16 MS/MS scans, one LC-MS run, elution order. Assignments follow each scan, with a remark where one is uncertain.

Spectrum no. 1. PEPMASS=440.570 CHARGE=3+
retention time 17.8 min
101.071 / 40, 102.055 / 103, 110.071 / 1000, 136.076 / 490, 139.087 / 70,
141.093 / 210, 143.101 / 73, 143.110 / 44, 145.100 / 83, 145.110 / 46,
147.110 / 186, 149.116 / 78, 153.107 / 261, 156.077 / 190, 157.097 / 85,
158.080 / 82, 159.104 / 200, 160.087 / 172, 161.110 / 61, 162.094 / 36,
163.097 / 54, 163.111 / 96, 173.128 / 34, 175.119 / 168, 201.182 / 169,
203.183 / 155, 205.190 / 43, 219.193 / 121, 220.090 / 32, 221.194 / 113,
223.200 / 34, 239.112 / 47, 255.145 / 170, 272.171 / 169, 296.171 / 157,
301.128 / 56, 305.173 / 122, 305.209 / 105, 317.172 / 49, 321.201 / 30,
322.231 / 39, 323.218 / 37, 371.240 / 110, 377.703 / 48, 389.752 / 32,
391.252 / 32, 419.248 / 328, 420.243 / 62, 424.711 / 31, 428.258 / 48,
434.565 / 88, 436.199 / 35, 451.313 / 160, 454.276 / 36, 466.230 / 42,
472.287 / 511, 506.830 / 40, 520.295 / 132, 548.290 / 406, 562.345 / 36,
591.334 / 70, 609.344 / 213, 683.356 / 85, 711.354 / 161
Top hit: (itraq8)-NEYHIPSR
Posterior probability: 0.30
Peak labels: immonium H (110.071), y4 (472.287), immonium Y (136.076), b2 (548.290), b1 (419.248), y5 (609.344), y1 (175.119), b3 (711.354), y5-H2O²⁺ (296.171), a2 (520.295), y5²⁺ (305.173), cleaved tag (305.209), immonium E (102.055), precursor-H2O³⁺ (434.565), a3 (683.356), y5-H2O (591.334), int. YH (301.128), y6-H2O²⁺ (377.703), y4-H2O (454.276), a1 (391.252), b4²⁺ (424.711)

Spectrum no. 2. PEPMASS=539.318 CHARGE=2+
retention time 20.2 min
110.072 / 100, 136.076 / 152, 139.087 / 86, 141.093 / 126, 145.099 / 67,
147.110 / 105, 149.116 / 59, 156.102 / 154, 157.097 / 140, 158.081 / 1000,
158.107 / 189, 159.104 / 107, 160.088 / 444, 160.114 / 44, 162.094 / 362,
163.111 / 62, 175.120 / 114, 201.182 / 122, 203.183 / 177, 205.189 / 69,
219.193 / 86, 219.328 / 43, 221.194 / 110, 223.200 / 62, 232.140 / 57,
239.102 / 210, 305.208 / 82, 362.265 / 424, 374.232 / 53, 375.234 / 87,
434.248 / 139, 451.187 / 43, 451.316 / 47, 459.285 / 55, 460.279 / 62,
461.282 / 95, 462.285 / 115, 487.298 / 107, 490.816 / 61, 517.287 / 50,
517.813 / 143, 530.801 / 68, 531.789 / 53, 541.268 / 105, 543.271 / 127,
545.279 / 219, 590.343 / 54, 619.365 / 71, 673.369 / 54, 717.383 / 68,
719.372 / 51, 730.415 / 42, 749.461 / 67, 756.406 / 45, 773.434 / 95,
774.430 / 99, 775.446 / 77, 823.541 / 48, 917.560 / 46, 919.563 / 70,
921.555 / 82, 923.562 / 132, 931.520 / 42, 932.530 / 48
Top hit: unidentified

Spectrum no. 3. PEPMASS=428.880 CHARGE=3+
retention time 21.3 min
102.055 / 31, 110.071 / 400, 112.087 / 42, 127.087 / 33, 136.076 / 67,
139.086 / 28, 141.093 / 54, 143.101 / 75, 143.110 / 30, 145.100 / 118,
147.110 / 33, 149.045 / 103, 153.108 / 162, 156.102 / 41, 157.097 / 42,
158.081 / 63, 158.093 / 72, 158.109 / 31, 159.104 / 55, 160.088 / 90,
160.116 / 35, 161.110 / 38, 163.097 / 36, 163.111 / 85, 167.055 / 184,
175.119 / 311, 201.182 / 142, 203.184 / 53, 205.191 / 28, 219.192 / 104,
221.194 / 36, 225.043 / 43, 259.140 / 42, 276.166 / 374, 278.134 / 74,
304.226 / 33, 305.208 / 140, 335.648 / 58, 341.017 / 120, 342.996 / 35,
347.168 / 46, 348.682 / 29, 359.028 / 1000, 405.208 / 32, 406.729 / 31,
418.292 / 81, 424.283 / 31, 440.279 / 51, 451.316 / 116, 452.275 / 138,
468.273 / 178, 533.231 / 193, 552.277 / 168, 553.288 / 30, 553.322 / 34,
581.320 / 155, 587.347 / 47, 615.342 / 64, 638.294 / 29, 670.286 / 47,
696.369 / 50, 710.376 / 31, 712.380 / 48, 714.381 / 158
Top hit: (itraq8)-YFHGEGDR
Posterior probability: 0.80
Peak labels: immonium H (110.071), y1 (175.119), y5 (533.231), b1 (468.273), y1-NH3 (158.093), immonium Y (136.076), b2 (615.342), y6²⁺ (335.648), a1 (440.279), a2 (587.347), y6 (670.286), y3 (347.168), immonium R-NH3 (112.087), b4²⁺ (405.208), immonium E (102.055)

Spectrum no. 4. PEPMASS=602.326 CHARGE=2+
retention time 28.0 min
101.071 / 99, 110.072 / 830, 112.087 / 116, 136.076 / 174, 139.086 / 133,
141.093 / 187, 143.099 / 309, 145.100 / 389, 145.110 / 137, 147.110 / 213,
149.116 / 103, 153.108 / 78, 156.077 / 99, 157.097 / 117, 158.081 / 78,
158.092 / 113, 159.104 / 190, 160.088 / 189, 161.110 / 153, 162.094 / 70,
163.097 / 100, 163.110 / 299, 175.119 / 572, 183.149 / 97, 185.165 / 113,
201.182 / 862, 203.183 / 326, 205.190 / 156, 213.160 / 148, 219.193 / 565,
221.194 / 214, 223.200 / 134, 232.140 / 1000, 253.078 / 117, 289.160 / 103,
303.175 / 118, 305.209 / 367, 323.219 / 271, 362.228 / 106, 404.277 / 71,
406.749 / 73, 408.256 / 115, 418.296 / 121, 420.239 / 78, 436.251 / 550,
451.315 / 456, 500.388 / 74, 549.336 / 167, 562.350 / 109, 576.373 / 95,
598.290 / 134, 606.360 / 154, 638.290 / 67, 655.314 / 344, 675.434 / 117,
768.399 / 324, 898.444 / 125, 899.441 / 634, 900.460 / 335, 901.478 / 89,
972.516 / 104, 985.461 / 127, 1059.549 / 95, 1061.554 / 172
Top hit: (itraq8)-MIGPPGDGR
Posterior probability: 0.65
Peak labels: y2 (232.140), y1 (175.119), b1 (436.251), y7 (655.314), y8 (768.399), b2 (549.336), b3 (606.360), y6 (598.290), immonium R-NH3 (112.087), a1 (408.256), y1-NH3 (158.092), b7 (972.516), y7-NH3 (638.290)

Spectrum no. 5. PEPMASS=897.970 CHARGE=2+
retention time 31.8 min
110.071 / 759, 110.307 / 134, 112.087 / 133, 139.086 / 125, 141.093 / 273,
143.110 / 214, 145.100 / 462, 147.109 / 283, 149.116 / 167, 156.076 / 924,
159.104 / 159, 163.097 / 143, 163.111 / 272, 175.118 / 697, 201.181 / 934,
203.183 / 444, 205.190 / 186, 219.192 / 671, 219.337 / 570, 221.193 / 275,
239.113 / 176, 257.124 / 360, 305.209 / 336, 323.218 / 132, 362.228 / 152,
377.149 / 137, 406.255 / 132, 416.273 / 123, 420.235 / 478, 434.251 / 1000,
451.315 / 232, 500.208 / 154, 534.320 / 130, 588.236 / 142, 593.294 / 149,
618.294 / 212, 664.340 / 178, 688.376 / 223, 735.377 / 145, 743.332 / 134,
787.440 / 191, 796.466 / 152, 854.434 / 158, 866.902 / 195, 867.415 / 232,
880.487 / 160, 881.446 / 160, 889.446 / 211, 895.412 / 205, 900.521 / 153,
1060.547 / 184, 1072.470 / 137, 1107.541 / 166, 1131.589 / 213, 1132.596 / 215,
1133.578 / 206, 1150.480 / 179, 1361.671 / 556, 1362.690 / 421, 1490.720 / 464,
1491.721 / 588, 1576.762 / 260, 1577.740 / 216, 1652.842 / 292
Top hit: (itraq8)-ETEAC(cam)IVQAQSVR
Posterior probability: 0.95
Explained intensity: 28%
Taxon: Penaeus vannamei
Peak labels: b1 (434.251), y1 (175.118), y12 (1361.671), cleaved tag (305.209), a5 (867.415), y6 (688.376), y10 13C (1132.596), y10 (1131.589), precursor-NH3²⁺ (889.446), b5 (895.412), y7 (787.440), y9 (1060.547), b3 (664.340), b7 (1107.541), y8 (900.521), b4 (735.377), immonium R-NH3 (112.087), a1 (406.255)

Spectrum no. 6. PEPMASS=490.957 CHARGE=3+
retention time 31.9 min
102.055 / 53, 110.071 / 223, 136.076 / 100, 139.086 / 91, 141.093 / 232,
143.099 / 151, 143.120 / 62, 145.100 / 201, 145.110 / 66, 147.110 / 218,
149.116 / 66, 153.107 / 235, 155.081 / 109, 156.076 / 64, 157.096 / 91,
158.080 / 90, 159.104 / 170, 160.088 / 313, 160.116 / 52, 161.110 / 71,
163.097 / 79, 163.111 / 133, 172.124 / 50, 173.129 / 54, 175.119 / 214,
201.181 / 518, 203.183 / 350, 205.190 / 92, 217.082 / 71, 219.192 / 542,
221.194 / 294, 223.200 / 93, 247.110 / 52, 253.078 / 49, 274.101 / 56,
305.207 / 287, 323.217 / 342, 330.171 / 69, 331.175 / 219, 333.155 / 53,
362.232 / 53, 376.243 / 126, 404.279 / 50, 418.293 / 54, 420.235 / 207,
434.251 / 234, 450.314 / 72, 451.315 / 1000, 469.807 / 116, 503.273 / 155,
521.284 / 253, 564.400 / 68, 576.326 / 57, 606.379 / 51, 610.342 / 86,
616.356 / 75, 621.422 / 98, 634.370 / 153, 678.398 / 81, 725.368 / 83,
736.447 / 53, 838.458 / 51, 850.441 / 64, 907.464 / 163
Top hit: (itraq8)-ESLTDGIK(itraq8)
Posterior probability: 0.98
Explained intensity: 26%
Peak labels: y1 (451.315), b2 (521.284), b1 (434.251), b6 (907.464), b2-H2O (503.273), b3 (634.370), y3 (621.422), b3-H2O (616.356), y2 (564.400), b5 (850.441), int. TDG (274.101), y4 (736.447), immonium E (102.055), a3 (606.379)

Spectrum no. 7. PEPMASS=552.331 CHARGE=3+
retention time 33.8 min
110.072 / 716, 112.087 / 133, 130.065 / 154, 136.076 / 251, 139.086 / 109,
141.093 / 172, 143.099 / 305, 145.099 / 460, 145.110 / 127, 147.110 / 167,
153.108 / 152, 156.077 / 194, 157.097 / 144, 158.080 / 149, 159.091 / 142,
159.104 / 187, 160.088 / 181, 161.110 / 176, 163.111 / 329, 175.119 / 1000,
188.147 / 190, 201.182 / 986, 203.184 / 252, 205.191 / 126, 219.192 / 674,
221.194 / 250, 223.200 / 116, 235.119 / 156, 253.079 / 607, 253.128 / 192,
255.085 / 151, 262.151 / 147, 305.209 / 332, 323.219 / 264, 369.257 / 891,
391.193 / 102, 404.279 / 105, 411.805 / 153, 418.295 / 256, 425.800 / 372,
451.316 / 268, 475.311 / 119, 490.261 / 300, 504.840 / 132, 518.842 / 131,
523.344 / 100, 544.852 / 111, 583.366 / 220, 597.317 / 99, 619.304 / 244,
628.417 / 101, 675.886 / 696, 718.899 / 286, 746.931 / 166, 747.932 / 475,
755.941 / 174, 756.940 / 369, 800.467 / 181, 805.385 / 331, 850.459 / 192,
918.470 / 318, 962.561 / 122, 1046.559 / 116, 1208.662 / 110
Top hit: (itraq8)-K(itraq8)LWEVSER
Posterior probability: 0.90
Explained intensity: 25%
Peak labels: y1 (175.119), b1²⁺ (369.257), b2²⁺ (425.800), y6 (805.385), y7 (918.470), y4 (490.261), y5 (619.304), b4²⁺ (583.366), immonium W (159.091), immonium R-NH3 (112.087), b3²⁺ (518.842), y3 (391.193)

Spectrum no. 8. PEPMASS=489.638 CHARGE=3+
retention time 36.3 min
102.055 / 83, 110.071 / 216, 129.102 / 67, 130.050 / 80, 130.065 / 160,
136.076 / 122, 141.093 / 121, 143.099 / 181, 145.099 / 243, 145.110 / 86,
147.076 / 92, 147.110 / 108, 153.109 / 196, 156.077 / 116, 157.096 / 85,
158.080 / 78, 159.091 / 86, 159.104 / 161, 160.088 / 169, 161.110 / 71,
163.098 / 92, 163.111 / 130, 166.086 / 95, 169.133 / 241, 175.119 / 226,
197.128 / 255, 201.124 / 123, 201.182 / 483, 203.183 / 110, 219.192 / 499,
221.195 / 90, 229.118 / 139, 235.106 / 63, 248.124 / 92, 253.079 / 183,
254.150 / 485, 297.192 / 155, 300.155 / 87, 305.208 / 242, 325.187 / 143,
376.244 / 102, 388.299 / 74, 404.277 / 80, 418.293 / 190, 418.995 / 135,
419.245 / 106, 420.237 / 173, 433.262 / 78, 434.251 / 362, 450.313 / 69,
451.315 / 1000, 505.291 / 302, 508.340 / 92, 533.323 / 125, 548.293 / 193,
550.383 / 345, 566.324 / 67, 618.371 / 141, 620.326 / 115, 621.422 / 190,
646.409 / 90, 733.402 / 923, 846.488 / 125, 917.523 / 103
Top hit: (itraq8)-EAIDIAVK(itraq8)
Posterior probability: 0.98
Explained intensity: 31%
Peak labels: y1 (451.315), b4 (733.402), b1 (434.251), y2 (550.383), b2 (505.291), y3 (621.422), b3 (618.371), b5 (846.488), b6 (917.523), int. AID (300.155), immonium E (102.055)

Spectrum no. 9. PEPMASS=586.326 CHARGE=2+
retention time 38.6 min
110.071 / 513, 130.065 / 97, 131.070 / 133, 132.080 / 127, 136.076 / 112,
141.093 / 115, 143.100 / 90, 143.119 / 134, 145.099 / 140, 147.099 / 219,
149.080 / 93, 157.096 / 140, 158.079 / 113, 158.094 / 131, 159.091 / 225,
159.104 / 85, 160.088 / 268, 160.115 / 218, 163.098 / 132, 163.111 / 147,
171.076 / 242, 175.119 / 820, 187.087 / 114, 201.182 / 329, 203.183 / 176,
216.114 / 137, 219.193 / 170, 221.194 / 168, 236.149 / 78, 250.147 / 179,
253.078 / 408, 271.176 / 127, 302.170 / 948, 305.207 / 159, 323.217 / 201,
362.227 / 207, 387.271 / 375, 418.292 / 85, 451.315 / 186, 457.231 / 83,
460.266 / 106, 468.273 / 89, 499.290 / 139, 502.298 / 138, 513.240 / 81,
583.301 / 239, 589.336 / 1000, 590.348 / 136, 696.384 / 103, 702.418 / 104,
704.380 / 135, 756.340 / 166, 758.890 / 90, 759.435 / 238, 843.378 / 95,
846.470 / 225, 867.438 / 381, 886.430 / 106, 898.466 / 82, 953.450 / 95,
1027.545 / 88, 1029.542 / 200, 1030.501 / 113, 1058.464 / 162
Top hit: (itraq8)-YDIMAVR
Posterior probability: 0.60
Peak labels: y1 (175.119), b2 (583.301), y6 (704.380), y1-NH3 (158.094), immonium Y (136.076), b3 (696.384), b1 (468.273), b5 (898.466)

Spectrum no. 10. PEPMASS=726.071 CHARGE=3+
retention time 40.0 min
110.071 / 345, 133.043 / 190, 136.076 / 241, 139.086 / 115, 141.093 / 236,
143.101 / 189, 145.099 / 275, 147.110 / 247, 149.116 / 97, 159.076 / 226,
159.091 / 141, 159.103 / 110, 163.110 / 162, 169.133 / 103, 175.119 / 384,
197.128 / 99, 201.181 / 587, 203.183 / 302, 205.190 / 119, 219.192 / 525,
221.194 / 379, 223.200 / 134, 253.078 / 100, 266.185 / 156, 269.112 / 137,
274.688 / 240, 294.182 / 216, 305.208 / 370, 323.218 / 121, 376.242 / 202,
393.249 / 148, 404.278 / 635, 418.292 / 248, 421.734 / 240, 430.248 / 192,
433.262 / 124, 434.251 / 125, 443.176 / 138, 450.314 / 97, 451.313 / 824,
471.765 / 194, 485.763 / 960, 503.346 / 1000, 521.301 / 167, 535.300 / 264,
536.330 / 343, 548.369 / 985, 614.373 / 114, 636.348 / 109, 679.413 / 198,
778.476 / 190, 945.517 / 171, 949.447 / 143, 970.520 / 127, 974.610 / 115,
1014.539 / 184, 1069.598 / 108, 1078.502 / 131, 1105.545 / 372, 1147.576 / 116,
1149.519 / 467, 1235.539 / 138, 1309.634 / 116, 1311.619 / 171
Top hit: (itraq8)-VVPTEDC(cam)PPVVMPK(itraq8)
Posterior probability: 0.99
Explained intensity: 34%
Taxon: Penaeus vannamei
Peak labels: b2 (503.346), y2 (548.369), y1 (451.313), b1 (404.278), b7 (1105.545), y7²⁺ (536.330), y2²⁺ (274.688), int. PPV (294.182), y3 (679.413), y4 (778.476), immonium C(cam) (133.043), b6 (945.517), int. PPVV (393.249), int. PTED (443.176)

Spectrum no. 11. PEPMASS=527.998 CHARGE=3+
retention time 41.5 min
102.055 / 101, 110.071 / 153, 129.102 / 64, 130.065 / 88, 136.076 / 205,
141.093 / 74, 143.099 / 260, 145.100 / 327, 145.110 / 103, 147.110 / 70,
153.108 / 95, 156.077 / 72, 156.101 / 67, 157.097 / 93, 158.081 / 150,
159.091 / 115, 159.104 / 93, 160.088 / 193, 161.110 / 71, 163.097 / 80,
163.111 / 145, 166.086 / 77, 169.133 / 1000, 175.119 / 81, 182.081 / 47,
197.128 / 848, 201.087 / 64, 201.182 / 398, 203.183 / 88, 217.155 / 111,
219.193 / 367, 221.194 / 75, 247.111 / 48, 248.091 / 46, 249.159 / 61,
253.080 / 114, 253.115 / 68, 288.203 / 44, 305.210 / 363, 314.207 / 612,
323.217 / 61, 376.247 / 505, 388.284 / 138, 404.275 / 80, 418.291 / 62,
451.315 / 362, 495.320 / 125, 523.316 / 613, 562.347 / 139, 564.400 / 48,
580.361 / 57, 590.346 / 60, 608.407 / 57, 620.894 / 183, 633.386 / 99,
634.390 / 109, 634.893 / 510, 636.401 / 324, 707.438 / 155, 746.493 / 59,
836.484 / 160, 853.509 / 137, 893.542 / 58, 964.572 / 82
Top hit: no reliable match

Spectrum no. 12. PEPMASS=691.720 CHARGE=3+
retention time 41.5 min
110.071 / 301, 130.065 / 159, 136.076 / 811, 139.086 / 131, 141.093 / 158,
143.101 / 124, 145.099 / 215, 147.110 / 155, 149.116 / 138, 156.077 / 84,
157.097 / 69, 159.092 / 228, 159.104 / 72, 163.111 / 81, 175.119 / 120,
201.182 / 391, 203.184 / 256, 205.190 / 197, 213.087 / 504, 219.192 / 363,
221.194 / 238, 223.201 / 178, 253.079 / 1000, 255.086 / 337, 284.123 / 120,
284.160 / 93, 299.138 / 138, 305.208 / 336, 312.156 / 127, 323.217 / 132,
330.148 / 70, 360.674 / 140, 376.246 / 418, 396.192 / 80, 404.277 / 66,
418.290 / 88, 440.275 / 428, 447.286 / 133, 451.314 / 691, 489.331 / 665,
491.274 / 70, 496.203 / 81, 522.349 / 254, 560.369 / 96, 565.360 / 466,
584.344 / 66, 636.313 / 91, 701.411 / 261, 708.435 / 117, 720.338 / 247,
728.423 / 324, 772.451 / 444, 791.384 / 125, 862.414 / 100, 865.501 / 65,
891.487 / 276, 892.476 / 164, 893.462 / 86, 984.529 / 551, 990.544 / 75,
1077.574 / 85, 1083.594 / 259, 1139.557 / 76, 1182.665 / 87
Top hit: (itraq8)-ALPDAPDVVYYNK(itraq8)
Posterior probability: 0.99
Explained intensity: 39%
Taxon: Penaeus vannamei
Peak labels: immonium Y (136.076), y1 (451.314), b2 (489.331), b7 (984.529), y2 (565.360), b5 (772.451), b1 (376.246), y3 (728.423), y4 (891.487), b4 (701.411), b8 (1083.594), int. PDV (312.156), int. PDA (284.123), b9 (1182.665), int. PDAPD (496.203), y5 (990.544)

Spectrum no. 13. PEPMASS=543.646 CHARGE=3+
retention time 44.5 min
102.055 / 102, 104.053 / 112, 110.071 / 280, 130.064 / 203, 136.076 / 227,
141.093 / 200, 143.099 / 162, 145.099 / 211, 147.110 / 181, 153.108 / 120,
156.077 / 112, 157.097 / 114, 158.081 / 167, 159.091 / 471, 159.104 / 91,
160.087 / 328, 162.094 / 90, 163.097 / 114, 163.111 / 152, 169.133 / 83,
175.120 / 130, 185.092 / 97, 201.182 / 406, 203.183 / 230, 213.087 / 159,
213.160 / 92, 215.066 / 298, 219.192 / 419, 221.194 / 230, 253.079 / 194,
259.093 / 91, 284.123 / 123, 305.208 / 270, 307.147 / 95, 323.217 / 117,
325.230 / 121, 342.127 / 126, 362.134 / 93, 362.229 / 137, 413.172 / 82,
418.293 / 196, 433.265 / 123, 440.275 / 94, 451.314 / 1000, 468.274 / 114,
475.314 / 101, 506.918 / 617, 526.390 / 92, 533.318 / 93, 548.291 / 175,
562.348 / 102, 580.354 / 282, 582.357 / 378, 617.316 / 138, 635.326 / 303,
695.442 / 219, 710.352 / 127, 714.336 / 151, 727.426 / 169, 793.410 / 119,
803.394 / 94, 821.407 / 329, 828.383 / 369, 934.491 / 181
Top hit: (itraq8)-QDSWILMK(itraq8)
Posterior probability: 0.98
Explained intensity: 29%
Taxon: Penaeus vannamei
Peak labels: y1 (451.314), immonium W (159.091), y2 (582.357), b4 (821.407), b3 (635.326), y3 (695.442), b5 (934.491), b2 (548.291), b3-H2O (617.316), b1 (433.265), a4 (793.410), immonium M (104.053), b4-H2O (803.394)

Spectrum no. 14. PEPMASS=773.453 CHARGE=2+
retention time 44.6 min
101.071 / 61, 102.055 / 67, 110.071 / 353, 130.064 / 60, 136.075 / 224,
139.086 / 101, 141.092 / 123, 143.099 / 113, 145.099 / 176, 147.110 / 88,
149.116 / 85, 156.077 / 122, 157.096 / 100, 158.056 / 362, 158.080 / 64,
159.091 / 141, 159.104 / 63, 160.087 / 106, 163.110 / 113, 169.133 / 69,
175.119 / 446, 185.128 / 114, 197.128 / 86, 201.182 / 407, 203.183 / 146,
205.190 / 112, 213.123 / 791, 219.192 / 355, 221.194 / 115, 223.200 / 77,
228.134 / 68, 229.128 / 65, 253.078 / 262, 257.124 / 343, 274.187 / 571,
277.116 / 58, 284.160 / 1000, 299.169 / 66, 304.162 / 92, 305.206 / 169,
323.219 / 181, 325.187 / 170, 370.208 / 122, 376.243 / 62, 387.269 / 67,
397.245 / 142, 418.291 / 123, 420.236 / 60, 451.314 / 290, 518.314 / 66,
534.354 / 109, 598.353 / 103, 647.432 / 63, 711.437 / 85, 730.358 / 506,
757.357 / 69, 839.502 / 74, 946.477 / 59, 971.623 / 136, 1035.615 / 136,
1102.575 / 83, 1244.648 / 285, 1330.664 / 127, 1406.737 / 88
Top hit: (ac)-AVALNPVQIM(ox)K(itraq8)
Posterior probability: 0.90
Explained intensity: 30%
Taxon: Penaeus vannamei
Peak labels: b3 (284.160), b2 (213.123), y1 (451.314), int. LNP (325.187), b4 (397.245), y6-CH4SO (971.623), y6 (1035.615), a2 (185.128), y2-CH4SO (534.354), y2 (598.353), y3 (711.437), y4 (839.502), y6²⁺ (518.314), int. ALN (299.169), immonium Q (101.071)

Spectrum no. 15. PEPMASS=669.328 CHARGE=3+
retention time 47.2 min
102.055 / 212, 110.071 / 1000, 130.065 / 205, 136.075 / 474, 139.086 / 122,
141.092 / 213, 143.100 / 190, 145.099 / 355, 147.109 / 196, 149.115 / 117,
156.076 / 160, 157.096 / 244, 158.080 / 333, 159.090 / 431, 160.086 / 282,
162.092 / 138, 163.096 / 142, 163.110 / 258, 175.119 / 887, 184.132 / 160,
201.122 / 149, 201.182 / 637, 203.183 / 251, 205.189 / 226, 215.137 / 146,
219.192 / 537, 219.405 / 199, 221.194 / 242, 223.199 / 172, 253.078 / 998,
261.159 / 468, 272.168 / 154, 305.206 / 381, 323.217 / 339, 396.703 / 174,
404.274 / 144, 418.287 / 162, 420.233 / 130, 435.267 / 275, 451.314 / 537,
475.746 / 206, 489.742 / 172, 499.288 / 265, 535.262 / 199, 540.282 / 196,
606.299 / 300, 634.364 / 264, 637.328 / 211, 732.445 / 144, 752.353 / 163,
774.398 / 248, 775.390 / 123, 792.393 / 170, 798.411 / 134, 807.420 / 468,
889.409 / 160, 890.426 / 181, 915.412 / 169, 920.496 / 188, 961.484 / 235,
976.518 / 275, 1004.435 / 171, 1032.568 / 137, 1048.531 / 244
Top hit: (itraq8)-RGNC(cam)WLYDSDIFR
Posterior probability: 0.70
Peak labels: y1 (175.119), immonium Y (136.075), immonium W (159.090), y3 (435.267), b4-H2O (774.398), y5 (637.328), b4²⁺ (396.703), b5²⁺ (489.742), b4 (792.393), y7 (915.412), y6 (752.353), b4-NH3 (775.390)
Probably mixed in: (itraq8)-DDAVSLVDSFDIHDR, charge 3, m/z 670.00; its peaks: b2 (535.262), y4 (540.282), b3 (606.299), y7 (889.409), y8 (1004.435)

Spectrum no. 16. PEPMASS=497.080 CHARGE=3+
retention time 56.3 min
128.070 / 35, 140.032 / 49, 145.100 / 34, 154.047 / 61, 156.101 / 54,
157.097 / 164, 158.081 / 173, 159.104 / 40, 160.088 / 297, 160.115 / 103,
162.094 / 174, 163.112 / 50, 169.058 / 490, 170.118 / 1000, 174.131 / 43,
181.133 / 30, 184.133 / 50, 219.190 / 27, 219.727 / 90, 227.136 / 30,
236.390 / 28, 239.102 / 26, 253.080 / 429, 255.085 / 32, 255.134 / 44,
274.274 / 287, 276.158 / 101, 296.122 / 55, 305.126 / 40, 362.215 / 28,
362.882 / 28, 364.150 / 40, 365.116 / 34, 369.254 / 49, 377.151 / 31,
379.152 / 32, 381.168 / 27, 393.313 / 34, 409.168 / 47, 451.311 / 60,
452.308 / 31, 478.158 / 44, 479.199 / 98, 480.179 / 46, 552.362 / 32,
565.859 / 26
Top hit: none found

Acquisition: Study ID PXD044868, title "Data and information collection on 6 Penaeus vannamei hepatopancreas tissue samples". Organism of origin: Penaeus vannamei. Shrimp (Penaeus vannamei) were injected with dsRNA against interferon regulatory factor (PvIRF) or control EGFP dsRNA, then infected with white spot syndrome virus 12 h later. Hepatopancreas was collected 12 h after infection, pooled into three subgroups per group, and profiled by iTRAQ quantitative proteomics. Recorded for this sample: material: hepatopancreas; treatment: white spot syndrome virus infection; time: 12 h post infection. Cleaved with trypsin. Data were collected on Q Exactive HF.